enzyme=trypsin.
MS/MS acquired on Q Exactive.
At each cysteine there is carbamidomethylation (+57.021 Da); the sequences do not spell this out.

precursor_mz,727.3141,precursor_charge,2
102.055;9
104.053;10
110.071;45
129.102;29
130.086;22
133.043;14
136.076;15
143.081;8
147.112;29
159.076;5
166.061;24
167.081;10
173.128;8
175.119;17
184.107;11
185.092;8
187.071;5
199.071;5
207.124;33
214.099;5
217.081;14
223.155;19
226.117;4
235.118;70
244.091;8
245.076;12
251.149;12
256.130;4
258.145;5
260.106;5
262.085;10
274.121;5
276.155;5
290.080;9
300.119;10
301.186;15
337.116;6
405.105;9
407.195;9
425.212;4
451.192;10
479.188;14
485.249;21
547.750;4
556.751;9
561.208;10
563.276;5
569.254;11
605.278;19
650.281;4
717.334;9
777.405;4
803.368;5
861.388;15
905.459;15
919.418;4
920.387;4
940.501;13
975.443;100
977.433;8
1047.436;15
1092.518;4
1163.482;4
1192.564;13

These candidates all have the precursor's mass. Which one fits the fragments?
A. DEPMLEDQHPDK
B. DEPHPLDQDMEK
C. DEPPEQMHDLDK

It is B, DEPHPLDQDMEK.

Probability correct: 99%
Labelled peaks: [(102.06, "imm. E"), (104.05, "imm. M"), (110.07, "imm. H"), (129.10, "y1-H2O"), (130.09, "y1-NH3"), (147.11, "y1"), (217.08, "a2"), (245.08, "b2"), (258.15, "y2-H2O"), (276.16, "y2"), (407.20, "y3"), (451.19, "a4"), (479.19, "b4"), (547.75, "y9-H2O^2+"), (556.75, "y9^2+"), (569.25, "internal PLDQD"), (605.28, "y10^2+"), (650.28, "y5"), (975.44, "y8"), (1047.44, "b9")]